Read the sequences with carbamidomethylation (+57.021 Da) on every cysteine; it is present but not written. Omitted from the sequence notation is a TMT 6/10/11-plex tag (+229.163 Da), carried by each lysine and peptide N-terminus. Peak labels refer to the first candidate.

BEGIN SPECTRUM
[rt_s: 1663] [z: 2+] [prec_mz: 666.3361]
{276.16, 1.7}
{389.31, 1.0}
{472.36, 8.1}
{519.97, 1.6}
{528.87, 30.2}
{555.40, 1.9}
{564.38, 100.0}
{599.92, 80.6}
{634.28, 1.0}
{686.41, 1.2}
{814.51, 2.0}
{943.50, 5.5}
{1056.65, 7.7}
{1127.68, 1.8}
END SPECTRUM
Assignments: 276.16 (y3) | 389.31 (y4) | 686.41 (b4) | 814.51 (b5) | 943.50 (b6) | 472.36 (b6^2) | 1056.65 (b7) | 1127.68 (b8)
Top hit: AQQEQELAAD - 99%
Chemical formula: C52[13C]4H91N14[15N]O22
Calculated monoisotopic mass: 1330.6568 Da
Intensity explained: 12%
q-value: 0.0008
Measured neutral mass: 1330.658 Da
Specificity: one end was not made by the enzyme
Residues the ladder does not order: A1-E4, A9-D10

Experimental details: In terms of species, the sample is from Homo sapiens. Experimental condition: run type: fraction series; strain: Jurkat; material: cells; health: T-cell acute lymphoblastic leukemia cell line; time: 4 hours; tmt channels: vehicle (DMSO) x3, ALV1 1 µM, ALV2 1 µM; fraction: 24. The peptides come from proteins digested with trypsin. Acquisition: CID on Orbitrap Fusion Lumos. Fragments were measured at unit resolution, so match them within 0.5 m/z.